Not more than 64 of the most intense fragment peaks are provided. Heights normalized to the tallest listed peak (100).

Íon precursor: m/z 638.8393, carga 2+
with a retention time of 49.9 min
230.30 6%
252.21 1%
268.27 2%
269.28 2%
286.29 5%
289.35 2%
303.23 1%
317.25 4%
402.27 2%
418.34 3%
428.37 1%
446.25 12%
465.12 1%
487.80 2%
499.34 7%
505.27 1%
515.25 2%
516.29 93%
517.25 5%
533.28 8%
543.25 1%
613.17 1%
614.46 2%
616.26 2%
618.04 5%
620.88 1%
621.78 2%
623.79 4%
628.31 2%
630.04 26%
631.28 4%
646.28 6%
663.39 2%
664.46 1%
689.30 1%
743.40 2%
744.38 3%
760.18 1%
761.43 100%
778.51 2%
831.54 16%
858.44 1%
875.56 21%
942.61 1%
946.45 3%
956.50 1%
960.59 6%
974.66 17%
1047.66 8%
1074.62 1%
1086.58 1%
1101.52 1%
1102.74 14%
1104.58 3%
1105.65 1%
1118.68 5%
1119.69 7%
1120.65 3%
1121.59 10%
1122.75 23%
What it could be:
#1 [+229.1629]-SESLDNVQR: 99%
Modified residues: a TMT 6/10/11-plex tag on the N-terminus
Calculated mass: 1275.6622 Da
Error: +1.5 ppm
Intensity explained: 75%
Bond coverage: 8 of 8
Protein: 60S ribosomal protein L13 (PAPYR_9281, A0ABQ8UEC2)
Organism: Paratrimastix pyriformis
Precursor neutral mass: 1275.664 Da
Annotated peaks:
ion	m/z
y2-NH3	286.29
b1	317.25
a2	418.34
b2	446.25
y4-NH3	499.34
y4	516.29
y4 isotope	517.25
b3	533.28
precursor-H2O 2+	630.04
b4	646.28
b5-H2O	743.40
y6	744.38
b5	761.43
y7	831.54
b6	875.56
a7	946.45
y8	960.59
b7	974.66
b8	1102.74

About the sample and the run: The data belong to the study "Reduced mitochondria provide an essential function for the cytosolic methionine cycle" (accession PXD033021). Organism(s): Paratrimastix pyriformis. Conditions of this sample: material: cells; tmt channels: differential centrifugation subcellular fractions (LOPIT). The protein sample was treated with trypsin for digestion. Fragmentation: CID; instrument: Orbitrap Fusion. Expect fragment mass errors of up to 0.5 m/z.